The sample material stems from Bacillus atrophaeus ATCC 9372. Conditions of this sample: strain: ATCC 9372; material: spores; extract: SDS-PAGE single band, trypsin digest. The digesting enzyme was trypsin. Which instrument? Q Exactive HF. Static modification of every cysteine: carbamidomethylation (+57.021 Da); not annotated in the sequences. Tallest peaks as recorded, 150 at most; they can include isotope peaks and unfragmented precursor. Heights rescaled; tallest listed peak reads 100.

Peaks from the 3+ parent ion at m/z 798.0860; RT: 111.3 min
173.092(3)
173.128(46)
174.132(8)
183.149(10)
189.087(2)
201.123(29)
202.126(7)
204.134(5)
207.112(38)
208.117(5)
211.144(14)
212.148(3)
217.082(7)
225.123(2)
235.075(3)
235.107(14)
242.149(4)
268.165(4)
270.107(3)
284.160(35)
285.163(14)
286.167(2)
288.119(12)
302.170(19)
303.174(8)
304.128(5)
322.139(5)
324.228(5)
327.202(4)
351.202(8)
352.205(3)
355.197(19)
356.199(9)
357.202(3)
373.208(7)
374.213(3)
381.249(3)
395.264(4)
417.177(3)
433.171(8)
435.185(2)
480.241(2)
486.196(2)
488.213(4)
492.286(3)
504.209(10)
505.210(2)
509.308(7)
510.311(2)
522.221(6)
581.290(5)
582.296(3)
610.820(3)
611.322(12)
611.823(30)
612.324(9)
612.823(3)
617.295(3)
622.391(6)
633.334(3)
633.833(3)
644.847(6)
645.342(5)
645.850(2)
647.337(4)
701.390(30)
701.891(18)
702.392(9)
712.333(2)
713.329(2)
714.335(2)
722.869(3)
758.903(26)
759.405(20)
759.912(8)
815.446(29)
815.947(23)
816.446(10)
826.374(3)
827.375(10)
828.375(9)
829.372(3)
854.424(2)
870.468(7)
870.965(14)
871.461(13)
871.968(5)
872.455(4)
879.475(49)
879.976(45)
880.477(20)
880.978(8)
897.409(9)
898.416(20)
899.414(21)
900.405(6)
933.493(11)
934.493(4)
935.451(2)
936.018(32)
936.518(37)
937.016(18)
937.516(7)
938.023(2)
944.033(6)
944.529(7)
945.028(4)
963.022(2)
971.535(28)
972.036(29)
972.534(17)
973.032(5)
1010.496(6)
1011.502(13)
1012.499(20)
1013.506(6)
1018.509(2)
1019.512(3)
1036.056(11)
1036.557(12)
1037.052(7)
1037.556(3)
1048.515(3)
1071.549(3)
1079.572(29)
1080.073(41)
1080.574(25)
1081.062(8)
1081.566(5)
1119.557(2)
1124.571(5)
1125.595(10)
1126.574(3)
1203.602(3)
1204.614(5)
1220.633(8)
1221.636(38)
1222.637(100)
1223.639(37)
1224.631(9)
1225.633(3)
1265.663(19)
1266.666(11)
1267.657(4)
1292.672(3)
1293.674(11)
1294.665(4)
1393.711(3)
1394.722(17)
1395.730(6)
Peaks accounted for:
* 933.493 = y_9
* 644.847 = y_12²⁺ +AQR
* 701.390 = y_13²⁺ +L
* 758.903 = y_14²⁺ +D
* 815.446 = y_15²⁺ +I
* 879.475 = y_16²⁺ +Q
* 936.018 = y_17²⁺ +I
* 971.535 = y_18²⁺ +A
* 1036.056 = y_19²⁺ +E
* 1079.572 = y_20²⁺ +S
* 235.107 = b_2 +SF
* 322.139 = b_3 +S
* 522.221 = b_5 +EA
* 1081.062 = b_20²⁺
* 870.468 = y_16-H2O²⁺
* 870.965 = y_16-NH3²⁺
* 963.022 = y_18-NH3²⁺
* 304.128 = b_3-H2O
* 433.171 = b_4-H2O
* 504.209 = b_5-H2O
* 617.295 = b_6-H2O
* 207.112 = a_2
* 270.107 = int(SEA-H2O)
* 288.119 = int(SEA)
* 435.185 = int(FSEA)
* 208.117 = a_2 M+1
* 505.210 = b_5-H2O M+1
* 701.891 = y_13²⁺ M+1
* 702.392 = y_13²⁺ M+2
* 759.405 = y_14²⁺ M+1
* 759.912 = y_14²⁺ M+2
* 815.947 = y_15²⁺ M+1
* 816.446 = y_15²⁺ M+2
* 871.461 = y_16-NH3²⁺ M+1
* 871.968 = y_16-NH3²⁺ M+2
* 879.976 = y_16²⁺ M+1
* 880.477 = y_16²⁺ M+2
* 880.978 = y_16²⁺ M+3
* 934.493 = y_9 M+1
* 936.518 = y_17²⁺ M+1
* 937.016 = y_17²⁺ M+2
* 937.516 = y_17²⁺ M+3
* 972.036 = y_18²⁺ M+1
* 972.534 = y_18²⁺ M+2
* 973.032 = y_18²⁺ M+3
* 1036.557 = y_19²⁺ M+1
* 1037.052 = y_19²⁺ M+2
* 1037.556 = y_19²⁺ M+3
* 1080.073 = y_20²⁺ M+1
* 1080.574 = y_20²⁺ M+2
* 1081.566 = b_20²⁺ M+1
Peptide call: SFSEAIQIDLAQRPGVFGPFGR (very strong, 99%)
Precursor error: +1.1 ppm; Bond coverage: 11 of 21; Organism: Bacillus atrophaeus; Precursor neutral mass: 2391.236 Da
Further peaks fit a co-eluting peptide: SITAPLLANMTEFGK, charge 2, m/z 796.92; its peaks: b_2 201.123, y_2 204.134, b_3 302.170, y_3 351.202, b_4 373.208, y_4 480.241, y_5 581.290, y_6 712.333, y_7 826.374, y_8 897.409, y_9 1010.496, y_11 1220.633